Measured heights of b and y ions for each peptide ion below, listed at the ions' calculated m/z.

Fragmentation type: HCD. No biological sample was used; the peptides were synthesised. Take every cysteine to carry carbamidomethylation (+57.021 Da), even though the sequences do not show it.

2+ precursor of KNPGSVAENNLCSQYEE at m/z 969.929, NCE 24
148.06 (6) <y1>
243.15 (62) <b2>
277.10 (25) <y2>
397.22 (12) <b4>
440.17 (92) <y3>
484.25 (14) <b5>
506.25 (5) <b10²⁺>
562.79 (10) <b11²⁺>
568.22 (25) <y4>
583.32 (61) <b6>
642.80 (9) <b12²⁺>
654.36 (41) <b7>
655.26 (35) <y5>
686.32 (14) <b13²⁺>
750.35 (45) <b14²⁺>
783.40 (41) <b8>
815.29 (44) <y6>
831.88 (100) <b15²⁺>
896.40 (100) <b16²⁺>
897.44 (28) <b9>
928.37 (13) <y7>
1011.49 (28) <b10>
1042.41 (14) <y8>
1124.57 (66) <b11>
1156.46 (11) <y9>
1284.60 (38) <b12>
1356.54 (13) <y11>
1371.63 (16) <b13>
1499.69 (15) <b14>

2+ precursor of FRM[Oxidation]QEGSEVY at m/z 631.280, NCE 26
182.08 (29) <y1>
281.15 (19) <y2>
304.18 (2) <b2>
383.17 (2) <b6²⁺>
410.19 (1) <y3>
426.69 (7) <b7²⁺>
451.21 (1) <b3>
491.21 (38) <b8²⁺>
540.74 (14) <b9²⁺>
579.27 (5) <b4>
708.31 (10) <b5>
765.33 (9) <b6>
852.37 (11) <b7>
981.41 (100) <b8>
1080.48 (30) <b9>

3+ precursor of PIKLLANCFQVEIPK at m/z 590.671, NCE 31
147.11 (10) <y1>
211.14 (8) <b2>
244.17 (100) <y2>
339.24 (8) <b3>
357.25 (16) <y3>
375.75 (5) <b7²⁺>
430.75 (2) <y7²⁺>
452.32 (6) <b4>
455.76 (8) <b8²⁺>
486.29 (17) <y4>
510.76 (3) <y8²⁺>
529.30 (3) <b9²⁺>
565.41 (7) <b5>
585.36 (34) <y5>
593.33 (12) <b10²⁺>
636.44 (12) <b6>
642.86 (2) <b11²⁺>
707.38 (6) <b12²⁺>
713.42 (42) <y6>
750.49 (9) <b7>
780.43 (13) <y13²⁺>
836.98 (9) <y14²⁺>
860.49 (37) <y7>
910.52 (12) <b8>
1020.52 (9) <y8>
1057.59 (6) <b9>
1134.56 (2) <y9>
1185.64 (3) <b10>

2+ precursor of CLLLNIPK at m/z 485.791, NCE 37
147.11 (13) <y1>
244.17 (100) <y2>
274.12 (29) <b2>
357.25 (7) <y3>
387.21 (17) <b3>
471.29 (6) <y4>
500.29 (1) <b4>
584.38 (12) <y5>
614.33 (1) <b5>
697.46 (14) <y6>
810.54 (2) <y7>

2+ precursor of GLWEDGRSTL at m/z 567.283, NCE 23
132.10 (7) <y1>
171.11 (8) <b2>
233.15 (4) <y2>
357.19 (17) <b3>
482.23 (100) <y8²⁺>
486.23 (9) <b4>
501.74 (10) <b9²⁺>
533.30 (13) <y5>
538.77 (2) <y9²⁺>
601.26 (2) <b5>
648.33 (45) <y6>
777.37 (65) <y7>
814.38 (5) <b7>
901.42 (3) <b8>
963.45 (32) <y8>
1002.46 (9) <b9>

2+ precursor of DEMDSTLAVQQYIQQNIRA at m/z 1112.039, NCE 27
245.08 (16) <b2>
246.16 (27) <y2>
359.24 (12) <y3>
473.28 (38) <y4>
491.14 (23) <b4>
578.18 (8) <b5>
601.34 (46) <y5>
679.22 (13) <b6>
729.40 (90) <y6>
792.31 (19) <b7>
842.48 (47) <y7>
863.35 (50) <b8>
962.41 (30) <b9>
1005.55 (61) <y8>
1067.52 (9) <b18²⁺>
1133.61 (56) <y9>
1261.66 (100) <y10>
1360.73 (45) <y11>
1431.77 (43) <y12>